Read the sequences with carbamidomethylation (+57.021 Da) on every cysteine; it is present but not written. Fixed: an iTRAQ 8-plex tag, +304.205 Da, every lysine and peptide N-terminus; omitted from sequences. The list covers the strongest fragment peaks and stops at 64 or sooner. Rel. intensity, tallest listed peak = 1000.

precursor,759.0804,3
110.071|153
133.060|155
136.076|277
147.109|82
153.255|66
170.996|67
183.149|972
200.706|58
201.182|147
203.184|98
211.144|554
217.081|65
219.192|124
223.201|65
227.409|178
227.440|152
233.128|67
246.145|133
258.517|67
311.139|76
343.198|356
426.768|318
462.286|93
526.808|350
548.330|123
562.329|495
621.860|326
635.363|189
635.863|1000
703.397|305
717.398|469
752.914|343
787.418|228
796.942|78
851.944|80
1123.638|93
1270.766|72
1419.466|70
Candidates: {"KDAEAFYASEVLPIN": "high"}
Modified residues: only the fixed ones | Chemical formula: C90[13C]14H163N23[15N]2O31 | Precursor error: -7.2 ppm | Explained intensity: 71% | Backbone bonds with an ion: 10 of 14 | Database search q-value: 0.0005 | Specificity: one end was not made by the enzyme
Fragment assignments:
| m/z | ion |
|---|---|
| 133.060 | y1 |
| 136.076 | immonium Y |
| 183.149 | LP-CO internal |
| 211.144 | LP internal |
| 217.081 | SE internal |
| 246.145 | y2 |
| 311.139 | FY internal |
| 343.198 | y3 |
| 426.768 | b2(2+) |
| 462.286 | b3(2+) |
| 526.808 | b4(2+) |
| 562.329 | b5(2+) |
| 635.863 | b6(2+) |
| 717.398 | b7(2+) |
| 752.914 | b8(2+) |
| 787.418 | b9-H2O(2+) |
| 851.944 | b10-H2O(2+) |
| 1123.638 | b5 |

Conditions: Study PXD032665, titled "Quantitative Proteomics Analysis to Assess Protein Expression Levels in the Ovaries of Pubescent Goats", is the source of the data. Species: Capra hircus. Conditions of this sample: strain: Anhui white goat; material: ovary; itraq mix: prepubertal and pubertal ovaries. Digestion was done with trypsin. Measurements were performed with Q Exactive HF as the instrument.